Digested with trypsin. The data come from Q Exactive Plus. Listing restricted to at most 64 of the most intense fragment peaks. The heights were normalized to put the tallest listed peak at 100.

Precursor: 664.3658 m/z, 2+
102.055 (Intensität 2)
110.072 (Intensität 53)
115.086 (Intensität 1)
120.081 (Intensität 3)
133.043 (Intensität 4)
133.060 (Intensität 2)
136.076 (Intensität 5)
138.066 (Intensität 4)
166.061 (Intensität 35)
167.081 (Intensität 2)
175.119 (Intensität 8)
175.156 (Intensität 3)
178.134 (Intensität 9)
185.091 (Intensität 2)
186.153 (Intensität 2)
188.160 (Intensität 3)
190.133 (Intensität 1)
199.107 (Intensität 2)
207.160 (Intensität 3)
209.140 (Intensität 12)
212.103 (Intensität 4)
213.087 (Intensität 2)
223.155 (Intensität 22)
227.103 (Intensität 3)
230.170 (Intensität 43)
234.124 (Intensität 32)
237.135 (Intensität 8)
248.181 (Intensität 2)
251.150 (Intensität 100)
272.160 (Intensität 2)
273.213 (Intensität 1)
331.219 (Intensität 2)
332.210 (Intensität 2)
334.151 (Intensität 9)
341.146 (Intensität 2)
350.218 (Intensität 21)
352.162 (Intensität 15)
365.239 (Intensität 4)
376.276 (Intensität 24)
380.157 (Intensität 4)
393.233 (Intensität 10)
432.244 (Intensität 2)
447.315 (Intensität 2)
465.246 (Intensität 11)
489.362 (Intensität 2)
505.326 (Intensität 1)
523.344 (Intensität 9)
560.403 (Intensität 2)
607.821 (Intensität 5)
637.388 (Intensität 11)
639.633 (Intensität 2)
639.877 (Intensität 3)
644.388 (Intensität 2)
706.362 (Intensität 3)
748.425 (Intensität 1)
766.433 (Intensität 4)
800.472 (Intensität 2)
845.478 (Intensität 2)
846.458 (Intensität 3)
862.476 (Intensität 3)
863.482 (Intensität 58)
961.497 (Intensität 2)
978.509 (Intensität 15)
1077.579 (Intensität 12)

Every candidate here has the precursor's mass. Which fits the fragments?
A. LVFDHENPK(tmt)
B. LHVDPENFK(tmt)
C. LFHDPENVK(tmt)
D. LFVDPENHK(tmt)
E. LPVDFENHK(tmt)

B (LHVDPENFK(tmt)).

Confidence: confident, 99%
Annotated peaks:
376.276  y1
523.344  y2
637.388  y3
766.433  y4
863.482  y5
432.244  y5^2
978.509  y6
1077.579  y7
607.821  y8^2
251.150  b2
350.218  b3
465.246  b4
748.425  y4-18
845.478  y5-18
846.458  y5-17
332.210  b3-18
223.155  a2
185.091  int(DP-28)
199.107  int(PE-28)
209.140  int(HV-28)
213.087  int(DP)
227.103  int(PE)
237.135  int(HV)
341.146  int(PEN)
352.162  int(HVD)
102.055  Imm-E
110.072  Imm-H
120.081  Imm-F
230.170  cleaved tag